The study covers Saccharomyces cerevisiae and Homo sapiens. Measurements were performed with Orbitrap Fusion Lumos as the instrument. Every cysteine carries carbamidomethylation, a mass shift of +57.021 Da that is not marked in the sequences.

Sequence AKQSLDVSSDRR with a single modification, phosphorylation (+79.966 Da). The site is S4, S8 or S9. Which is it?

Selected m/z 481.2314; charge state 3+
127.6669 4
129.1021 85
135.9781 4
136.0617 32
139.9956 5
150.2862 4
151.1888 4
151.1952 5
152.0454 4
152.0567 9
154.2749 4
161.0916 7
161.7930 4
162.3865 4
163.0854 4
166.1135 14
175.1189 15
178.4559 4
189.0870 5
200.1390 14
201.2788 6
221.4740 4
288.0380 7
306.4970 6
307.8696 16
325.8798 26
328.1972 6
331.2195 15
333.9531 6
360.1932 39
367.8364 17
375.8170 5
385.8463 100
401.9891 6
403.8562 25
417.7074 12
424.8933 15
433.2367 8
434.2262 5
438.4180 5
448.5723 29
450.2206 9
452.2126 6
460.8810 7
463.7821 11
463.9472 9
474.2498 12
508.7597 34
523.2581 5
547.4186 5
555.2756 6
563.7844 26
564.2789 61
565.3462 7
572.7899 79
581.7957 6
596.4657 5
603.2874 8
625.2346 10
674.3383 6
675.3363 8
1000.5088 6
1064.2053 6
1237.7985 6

The observation of y6 2+ at 360.1932, y7 2+ at 417.7074 and y8 2+ at 474.2498 is consistent with S4 and inconsistent with S8. S4 fits y6 2+ at 360.1932, y7 2+ at 417.7074 and y8 2+ at 474.2498; the alternative, S9, fails to. The modification sits at S4, so the peptide is AKQS[Phospho]LDVSSDRR.

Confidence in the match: 99%
Assigned peaks:
175.1189: y1
331.2195: y2
166.1135: y2 2+
360.1932: y6 2+
417.7074: y7 2+
474.2498: y8 2+
200.1390: b2
328.1972: b3
603.2874: y5-NH3
508.7597: y9-H3PO4 2+
572.7899: y10-H3PO4 2+
448.5723: precursor-H3PO4 3+